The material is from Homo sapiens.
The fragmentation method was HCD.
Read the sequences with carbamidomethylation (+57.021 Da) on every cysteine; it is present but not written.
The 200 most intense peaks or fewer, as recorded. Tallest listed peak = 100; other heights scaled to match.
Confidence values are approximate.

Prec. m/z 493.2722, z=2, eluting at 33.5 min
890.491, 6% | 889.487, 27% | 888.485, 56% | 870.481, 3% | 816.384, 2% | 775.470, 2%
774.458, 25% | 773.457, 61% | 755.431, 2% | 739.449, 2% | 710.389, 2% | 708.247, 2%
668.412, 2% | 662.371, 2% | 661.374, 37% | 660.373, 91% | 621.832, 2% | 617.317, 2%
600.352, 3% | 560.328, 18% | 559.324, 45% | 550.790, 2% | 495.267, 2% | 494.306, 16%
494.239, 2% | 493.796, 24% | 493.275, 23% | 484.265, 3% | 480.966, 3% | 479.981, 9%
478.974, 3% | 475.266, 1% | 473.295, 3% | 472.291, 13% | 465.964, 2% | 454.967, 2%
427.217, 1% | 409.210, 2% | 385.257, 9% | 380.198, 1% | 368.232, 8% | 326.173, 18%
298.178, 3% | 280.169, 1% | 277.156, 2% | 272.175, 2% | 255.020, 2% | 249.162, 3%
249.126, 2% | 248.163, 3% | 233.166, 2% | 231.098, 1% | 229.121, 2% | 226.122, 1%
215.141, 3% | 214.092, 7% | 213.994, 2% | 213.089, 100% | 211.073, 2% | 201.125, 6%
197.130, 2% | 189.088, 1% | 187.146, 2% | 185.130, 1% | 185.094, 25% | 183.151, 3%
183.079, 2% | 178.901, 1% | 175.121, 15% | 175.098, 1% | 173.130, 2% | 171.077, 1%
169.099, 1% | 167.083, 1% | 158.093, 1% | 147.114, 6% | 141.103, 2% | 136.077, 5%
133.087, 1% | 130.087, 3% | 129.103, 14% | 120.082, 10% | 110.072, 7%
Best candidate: PDITSSPIR - confident, 99%
Modifications: none | Calculated mass: 984.5240 Da | Matched intensity: 78% | Bond coverage: 7 of 8 | From protein: Cadherin-8 (CDH8, P55286) | Residues: 418-426 | Neutral mass: 984.530 Da | Order taken from the database: P7-I8
What each peak is:
| m/z | ion |
|---|---|
| 158.093 | y1-NH3 |
| 171.077 | int. TS-H2O |
| 175.121 | y1 |
| 185.094 | a2 |
| 187.146 | int. IT-CO |
| 189.088 | int. TS |
| 197.130 | int. IT-H2O |
| 201.125 | int. DI-CO |
| 213.089 | b2 |
| 214.092 | b2 M+1 |
| 215.141 | int. IT |
| 229.121 | int. DI |
| 280.169 | y5^2+ |
| 298.178 | a3 |
| 326.173 | b3 |
| 368.232 | y3-NH3 |
| 385.257 | y3 |
| 409.210 | b4-H2O |
| 427.217 | b4 |
| 472.291 | y4 |
| 473.295 | y4 M+1 |
| 484.265 | precursor-H2O^2+ |
| 493.275 | precursor^2+ |
| 559.324 | y5 |
| 560.328 | y5 M+1 |
| 660.373 | y6 |
| 661.374 | y6 M+1 |
| 662.371 | y6 M+2 |
| 773.457 | y7 |
| 774.458 | y7 M+1 |
| 870.481 | y8-H2O |
| 888.485 | y8 |
| 889.487 | y8 M+1 |
| 890.491 | y8 M+2 |